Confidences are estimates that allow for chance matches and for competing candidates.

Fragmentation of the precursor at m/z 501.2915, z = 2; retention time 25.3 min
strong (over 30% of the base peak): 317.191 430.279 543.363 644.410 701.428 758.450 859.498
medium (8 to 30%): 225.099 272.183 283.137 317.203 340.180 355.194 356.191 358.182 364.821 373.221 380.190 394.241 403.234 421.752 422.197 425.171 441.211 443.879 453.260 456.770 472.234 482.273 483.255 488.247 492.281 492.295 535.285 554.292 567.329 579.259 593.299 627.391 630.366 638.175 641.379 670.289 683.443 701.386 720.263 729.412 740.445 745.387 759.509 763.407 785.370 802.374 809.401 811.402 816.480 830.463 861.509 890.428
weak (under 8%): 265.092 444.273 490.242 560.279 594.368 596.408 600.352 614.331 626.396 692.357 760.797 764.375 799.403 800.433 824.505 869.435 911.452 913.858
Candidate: AATGGTLLAAR - almost certain
Chemical formula: C42H76N14O14
Calculated monoisotopic mass: 1000.5665 Da
Error: +1.9 ppm
Explained intensity: 45%
Backbone bonds with an ion: 7 of 10
Protein: Deacetylase (CCNA_03763, A0A0H3CD28)
Species: Caulobacter vibrioides
Observed mass: 1000.568 Da
Order not shown by the fragments: A9-R11
What each peak is: y5²⁺ 272.183 | b4-H2O 283.137 | y3 317.191 | y4 430.279 | b6-H2O 441.211 | y10-H2O²⁺ 456.770 | precursor-H2O²⁺ 492.281 | y5 543.363 | b7-H2O 554.292 | y6-H2O 626.396 | y6-NH3 627.391 | y6 644.410 | y7 701.428 | y8-H2O 740.445 | y8 758.450 | y9 859.498

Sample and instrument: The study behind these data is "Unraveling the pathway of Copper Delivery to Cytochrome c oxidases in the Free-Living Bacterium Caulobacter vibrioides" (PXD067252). The sample was sourced from Caulobacter vibrioides NA1000. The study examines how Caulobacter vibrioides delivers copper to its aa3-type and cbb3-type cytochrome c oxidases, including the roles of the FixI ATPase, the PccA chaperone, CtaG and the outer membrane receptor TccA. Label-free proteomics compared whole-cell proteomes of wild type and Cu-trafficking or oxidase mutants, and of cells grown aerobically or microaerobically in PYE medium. The sample: strain: NA1000; material: whole cells. The digestion used trypsin. Spectra from timsTOF Pro.